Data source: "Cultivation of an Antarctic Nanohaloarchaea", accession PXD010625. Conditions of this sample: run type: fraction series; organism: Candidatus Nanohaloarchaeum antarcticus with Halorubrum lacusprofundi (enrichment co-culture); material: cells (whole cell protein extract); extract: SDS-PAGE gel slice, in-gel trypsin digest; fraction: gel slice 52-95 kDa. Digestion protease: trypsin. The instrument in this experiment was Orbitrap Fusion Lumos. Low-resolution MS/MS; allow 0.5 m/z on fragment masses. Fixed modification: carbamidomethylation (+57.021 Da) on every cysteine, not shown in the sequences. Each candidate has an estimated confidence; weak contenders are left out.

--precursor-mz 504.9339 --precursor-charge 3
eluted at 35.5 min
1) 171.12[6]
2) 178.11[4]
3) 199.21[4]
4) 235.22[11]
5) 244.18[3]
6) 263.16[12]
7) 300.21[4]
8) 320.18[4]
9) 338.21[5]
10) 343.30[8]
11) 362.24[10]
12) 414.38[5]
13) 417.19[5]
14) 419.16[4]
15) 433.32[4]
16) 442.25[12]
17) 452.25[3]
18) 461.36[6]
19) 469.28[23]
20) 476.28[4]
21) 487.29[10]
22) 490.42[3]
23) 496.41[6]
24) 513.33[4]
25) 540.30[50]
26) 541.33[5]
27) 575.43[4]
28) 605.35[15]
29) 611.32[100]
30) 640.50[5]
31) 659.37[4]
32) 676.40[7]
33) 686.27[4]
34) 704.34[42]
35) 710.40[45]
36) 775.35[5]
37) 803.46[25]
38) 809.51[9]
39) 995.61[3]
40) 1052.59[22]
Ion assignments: y5 at 611.32, y4 at 540.30, y6 at 710.40, b7 at 704.34, b8 at 803.46, y3 at 469.28, y10 at 1052.59, b2 at 263.16, a2 or y3++ at 235.22, b10++ at 487.29, b3 at 362.24, y7 at 809.51, b4 at 461.36, y4 isotope at 541.33, y2 at 338.21, b6 at 575.43, a4 at 433.32, y2-H2O at 320.18, y9 at 995.61
Best match: VYVVGGEVVAAMYR
Confidence: very strong, 99%
Intensity explained: 77%; Bonds covered: 11 of 13; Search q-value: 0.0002